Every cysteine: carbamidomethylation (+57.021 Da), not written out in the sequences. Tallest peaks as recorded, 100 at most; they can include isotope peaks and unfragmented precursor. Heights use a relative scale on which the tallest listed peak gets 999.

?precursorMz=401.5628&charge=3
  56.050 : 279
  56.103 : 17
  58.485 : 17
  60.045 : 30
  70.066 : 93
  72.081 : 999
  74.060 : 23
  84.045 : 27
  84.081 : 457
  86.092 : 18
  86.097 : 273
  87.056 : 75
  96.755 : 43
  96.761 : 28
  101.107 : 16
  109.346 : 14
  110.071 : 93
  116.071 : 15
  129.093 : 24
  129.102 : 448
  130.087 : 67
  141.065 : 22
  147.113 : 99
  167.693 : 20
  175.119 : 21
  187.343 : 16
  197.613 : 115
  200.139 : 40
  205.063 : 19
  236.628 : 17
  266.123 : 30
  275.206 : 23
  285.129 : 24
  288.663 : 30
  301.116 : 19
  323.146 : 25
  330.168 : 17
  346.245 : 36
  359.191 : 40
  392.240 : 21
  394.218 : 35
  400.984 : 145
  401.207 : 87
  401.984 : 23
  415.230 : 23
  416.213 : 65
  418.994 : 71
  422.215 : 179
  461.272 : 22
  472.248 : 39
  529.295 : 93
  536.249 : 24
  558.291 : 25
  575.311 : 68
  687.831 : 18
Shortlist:
1. KASELVNDAKK (0.99)
Mods: none
Formula: C51H91N15O18
Monoisotopic mass: 1201.6667 Da
Intensity explained: 63%
Bond coverage: 8 of 10
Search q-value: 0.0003
Protein: V-type proton ATPase subunit G (TRIADDRAFT_63629, B3RND3)
Position in protein: 17-27
Neutral mass: 1201.667 Da
Order not shown by the fragments: K1-A2, S3-E4
Ion assignments: 60.045: Imm-S | 72.081: Imm-V | 74.060: y1^2 | 84.045: Imm-E-H2O | 84.081: Imm-K-NH3 | 86.097: Imm-L/I | 87.056: Imm-N | 101.107: a1 | 129.102: y1-H2O | 130.087: y1-NH3 | 147.113: y1 | 200.139: b2 | 275.206: y2 | 301.116: internal-NDA | 330.168: internal-SEL | 346.245: y3 | 416.213: b4 | 461.272: y4 | 529.295: b5 | 558.291: y5-NH3 | 575.311: y5

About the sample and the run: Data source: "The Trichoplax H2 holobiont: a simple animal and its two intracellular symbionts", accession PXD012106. The sample was taken from Trichoplax sp. H2. Sample conditions: material: whole animals. For digestion, trypsin was used. Mass spectrometer: Q Exactive. Fragmentation method: HCD.